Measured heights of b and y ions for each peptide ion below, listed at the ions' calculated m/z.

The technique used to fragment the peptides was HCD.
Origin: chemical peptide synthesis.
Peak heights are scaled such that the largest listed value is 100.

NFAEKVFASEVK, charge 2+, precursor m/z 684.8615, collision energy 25
mz=147.113 height=52 id=y1
mz=246.181 height=92 id=y2
mz=262.119 height=100 id=b2
mz=333.156 height=62 id=b3
mz=375.224 height=9 id=y3
mz=454.237 height=2 id=b8^2
mz=454.266 height=8 id=y8^2
mz=462.198 height=45 id=b4
mz=462.256 height=23 id=y4
mz=518.787 height=7 id=y9^2
mz=533.293 height=29 id=y5
mz=554.306 height=92 id=y10^2
mz=562.275 height=10 id=b10^2
mz=590.293 height=12 id=b5
mz=611.809 height=5 id=b11^2
mz=627.840 height=62 id=y11^2
mz=680.361 height=90 id=y6
mz=689.362 height=51 id=b6
mz=779.430 height=82 id=y7
mz=836.430 height=13 id=b7
mz=907.525 height=57 id=y8
mz=994.499 height=7 id=b9
mz=1036.567 height=62 id=y9
mz=1107.604 height=81 id=y10
mz=1123.542 height=47 id=b10
mz=1222.610 height=24 id=b11
mz=1254.673 height=2 id=y11

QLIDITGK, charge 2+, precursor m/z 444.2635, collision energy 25
mz=147.113 height=6 id=y1
mz=204.134 height=22 id=y2
mz=242.150 height=11 id=b2
mz=305.182 height=44 id=y3
mz=323.692 height=28 id=y6^2
mz=355.234 height=2 id=b3
mz=380.234 height=1 id=y7^2
mz=418.266 height=32 id=y4
mz=470.261 height=1 id=b4
mz=533.293 height=100 id=y5
mz=646.377 height=74 id=y6
mz=741.414 height=2 id=b7
mz=759.461 height=9 id=y7

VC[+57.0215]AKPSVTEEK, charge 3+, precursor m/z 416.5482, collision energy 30
mz=147.113 height=42 id=y1
mz=276.155 height=24 id=y2
mz=395.203 height=28 id=y7^2
mz=459.251 height=18 id=y8^2
mz=494.769 height=11 id=y9^2
mz=506.246 height=19 id=y4
mz=574.784 height=98 id=y10^2
mz=643.323 height=12 id=b6
mz=789.399 height=100 id=y7

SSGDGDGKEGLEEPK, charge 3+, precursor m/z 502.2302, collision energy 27
mz=147.113 height=4 id=y1
mz=175.071 height=22 id=b2
mz=244.166 height=21 id=y2
mz=347.120 height=3 id=b4
mz=373.208 height=2 id=y3
mz=493.761 height=18 id=y9^2
mz=551.275 height=3 id=y10^2
mz=579.786 height=21 id=y11^2
mz=637.299 height=18 id=y12^2
mz=665.810 height=100 id=y13^2
mz=672.356 height=5 id=y6
mz=709.326 height=29 id=y14^2
mz=801.399 height=5 id=y7

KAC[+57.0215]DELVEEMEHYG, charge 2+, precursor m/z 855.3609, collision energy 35
mz=200.139 height=17 id=b2
mz=239.103 height=18 id=y2
mz=360.170 height=15 id=b3
mz=376.162 height=100 id=y3
mz=408.700 height=4 id=b7^2
mz=473.221 height=5 id=b8^2
mz=475.197 height=26 id=b4
mz=505.204 height=16 id=y4
mz=537.742 height=5 id=b9^2
mz=604.240 height=14 id=b5
mz=636.245 height=16 id=y5
mz=717.324 height=27 id=b6
mz=736.313 height=35 id=b12^2
mz=765.287 height=10 id=y6
mz=791.313 height=3 id=y13^2
mz=816.392 height=35 id=b7
mz=817.845 height=4 id=b13^2
mz=894.330 height=21 id=y7
mz=945.435 height=21 id=b8
mz=993.398 height=16 id=y8
mz=1074.477 height=26 id=b9
mz=1106.482 height=8 id=y9
mz=1205.518 height=11 id=b10
mz=1235.525 height=4 id=y10
mz=1334.560 height=26 id=b11
mz=1350.552 height=2 id=y11
mz=1510.583 height=2 id=y12

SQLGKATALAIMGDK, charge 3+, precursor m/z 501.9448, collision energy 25
mz=147.113 height=16 id=y1
mz=216.098 height=47 id=b2
mz=282.147 height=3 id=y5^2
mz=317.665 height=3 id=y6^2
mz=319.161 height=15 id=y3
mz=329.182 height=9 id=b3
mz=374.207 height=7 id=y7^2
mz=379.214 height=4 id=b8^2
mz=435.756 height=3 id=b9^2
mz=450.202 height=43 id=y4
mz=471.274 height=10 id=b10^2
mz=559.816 height=3 id=y11^2
mz=563.286 height=43 id=y5
mz=585.336 height=3 id=b6
mz=588.326 height=34 id=y12^2
mz=621.847 height=7 id=b13^2
mz=634.323 height=64 id=y6
mz=644.868 height=100 id=y13^2
mz=679.361 height=4 id=b14^2
mz=747.407 height=18 id=y7
mz=757.420 height=29 id=b8
mz=818.444 height=12 id=y8
mz=870.504 height=12 id=b9
mz=919.492 height=3 id=y9
mz=941.541 height=10 id=b10
mz=990.529 height=7 id=y10

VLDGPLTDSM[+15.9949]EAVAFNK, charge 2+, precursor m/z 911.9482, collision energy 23
mz=147.113 height=15 id=y1
mz=213.160 height=13 id=b2
mz=261.156 height=26 id=y2
mz=408.224 height=52 id=y3
mz=479.261 height=100 id=y4
mz=578.330 height=16 id=y5
mz=595.345 height=17 id=b6
mz=696.393 height=16 id=b7
mz=719.848 height=91 id=y13^2
mz=748.359 height=76 id=y14^2
mz=805.872 height=85 id=y15^2
mz=811.420 height=81 id=b8
mz=1012.477 height=19 id=y9
mz=1127.504 height=83 id=y10
mz=1228.551 height=70 id=y11
mz=1344.635 height=52 id=b13
mz=1415.672 height=22 id=b14
mz=1438.688 height=18 id=y13

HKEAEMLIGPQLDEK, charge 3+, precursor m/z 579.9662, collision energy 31
mz=147.113 height=8 id=y1
mz=266.161 height=4 id=b2
mz=276.155 height=12 id=y2
mz=298.145 height=1 id=b5^2
mz=316.666 height=1 id=y5^2
mz=363.666 height=13 id=b6^2
mz=365.193 height=22 id=y6^2
mz=391.182 height=9 id=y3
mz=393.703 height=14 id=y7^2
mz=395.204 height=2 id=b3
mz=420.208 height=32 id=b7^2
mz=450.245 height=8 id=y8^2
mz=466.241 height=4 id=b4
mz=476.750 height=4 id=b8^2
mz=504.266 height=14 id=y4
mz=505.260 height=4 id=b9^2
mz=595.283 height=10 id=b5
mz=617.816 height=1 id=b11^2
mz=632.325 height=7 id=y5
mz=672.347 height=1 id=y12^2
mz=674.358 height=1 id=b12^2
mz=726.324 height=21 id=b6
mz=729.378 height=42 id=y6
mz=731.872 height=1 id=b13^2
mz=786.399 height=100 id=y7
mz=839.408 height=43 id=b7
mz=899.483 height=38 id=y8
mz=952.492 height=7 id=b8
mz=1009.514 height=4 id=b9
mz=1012.567 height=5 id=y9

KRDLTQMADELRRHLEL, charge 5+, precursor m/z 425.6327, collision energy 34
mz=132.102 height=54 id=y1
mz=200.619 height=6 id=b3^2
mz=257.161 height=5 id=b4^2
mz=307.685 height=14 id=b5^2
mz=371.714 height=29 id=b6^2
mz=400.230 height=16 id=b3
mz=412.248 height=12 id=y6^2
mz=437.234 height=8 id=b7^2
mz=468.791 height=18 id=y7^2
mz=513.314 height=9 id=b4
mz=533.312 height=37 id=y8^2
mz=590.825 height=100 id=y9^2
mz=614.362 height=6 id=b5
mz=626.344 height=99 id=y10^2
mz=691.864 height=11 id=y11^2
mz=742.421 height=9 id=b6